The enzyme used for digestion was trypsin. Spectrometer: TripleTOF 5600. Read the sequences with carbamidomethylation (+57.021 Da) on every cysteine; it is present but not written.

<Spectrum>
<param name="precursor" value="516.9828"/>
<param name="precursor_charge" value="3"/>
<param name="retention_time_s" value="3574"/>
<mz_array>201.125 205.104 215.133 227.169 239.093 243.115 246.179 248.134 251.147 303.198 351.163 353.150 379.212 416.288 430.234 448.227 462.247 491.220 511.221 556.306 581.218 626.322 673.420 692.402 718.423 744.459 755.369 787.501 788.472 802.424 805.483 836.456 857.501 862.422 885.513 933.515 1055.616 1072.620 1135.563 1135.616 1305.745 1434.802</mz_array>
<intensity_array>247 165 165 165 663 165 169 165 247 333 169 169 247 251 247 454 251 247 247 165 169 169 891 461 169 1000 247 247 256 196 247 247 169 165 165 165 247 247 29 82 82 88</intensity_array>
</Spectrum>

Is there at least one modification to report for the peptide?
Nope.

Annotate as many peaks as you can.
246.179 y2, 303.198 y3, 416.288 y4, 673.420 y7, 744.459 y8, 1072.620 y11, 718.423 y14 2+, 227.169 b2, 692.402 b6, 805.483 b7, 1055.616 y11-NH3, 1305.745 y13-NH3, 788.472 b7-NH3, 251.147 internal IH, 353.150 internal HQS

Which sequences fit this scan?
1. LLIHQSLAGSIIGVK (good, 90%)

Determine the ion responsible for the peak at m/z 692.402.
The identity of the m/z 692.402 peak is b6: the first 6 residues (LLIHQS), charge 1+.

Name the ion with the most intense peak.
Peak m/z 744.459 -> y8: the last 8 residues (AGSIIGVK), charge 1+.

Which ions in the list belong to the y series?
y2, y3, y4, y7, y8, y11 and y14.